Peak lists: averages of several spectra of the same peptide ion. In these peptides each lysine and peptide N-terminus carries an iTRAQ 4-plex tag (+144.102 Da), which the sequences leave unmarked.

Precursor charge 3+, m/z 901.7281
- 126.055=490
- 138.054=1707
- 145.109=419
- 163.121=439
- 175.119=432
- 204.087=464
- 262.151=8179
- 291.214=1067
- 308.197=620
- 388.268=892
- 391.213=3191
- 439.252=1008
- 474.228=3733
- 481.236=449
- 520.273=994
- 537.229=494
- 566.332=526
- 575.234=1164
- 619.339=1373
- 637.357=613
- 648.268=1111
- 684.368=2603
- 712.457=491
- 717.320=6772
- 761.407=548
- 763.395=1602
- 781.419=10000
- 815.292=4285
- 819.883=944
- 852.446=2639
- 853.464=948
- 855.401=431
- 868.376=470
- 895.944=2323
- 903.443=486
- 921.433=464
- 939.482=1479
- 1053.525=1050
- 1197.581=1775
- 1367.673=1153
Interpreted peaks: 175.119 is y1 +R | 262.151 is y2 +S | 474.228 is y4 +PD | 684.368 is y6 +PI | 781.419 is y7 +P | 391.213 is y7++ | 852.446 is y8 +A | 939.482 is y9 +S | 1053.525 is y10 +N | 1197.581 is y12 +GS | 1367.673 is y14 +GL | 895.944 is y19++ | 763.395 is y7-H2O | 537.229 is b3-H3PO4 | 815.292 is b5-H3PO4 | 648.268 is b11-H3PO4++ | 308.197 is internal PPI | 481.236 is internal PPSAAG | 520.273 is internal PPIPD | 145.109 is whole tag
Possible sequences: {"S[Phospho]RS[Phospho]PT[Phospho]PPSAAGLGSNSAPPIPDSR": 0.90, "S[Phospho]RS[Phospho]PTPPS[Phospho]AAGLGSNSAPPIPDSR": 0.05}
The site of the modification is ambiguous.
Modifications: phosphorylation on S1, phosphorylation on S3 and phosphorylation on T5; Elemental formula: C101[13C]3H174N32[15N]O45P3; Calculated monoisotopic mass: 2702.1625 Da; Share of listed intensity explained: 69%; Order not fixed by the main ion series: S1-T5, P6-A10, G11-L12, G13-S14, P19-I20, P21-D22

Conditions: The sample material stems from Mus musculus. Ions fragmented via HCD.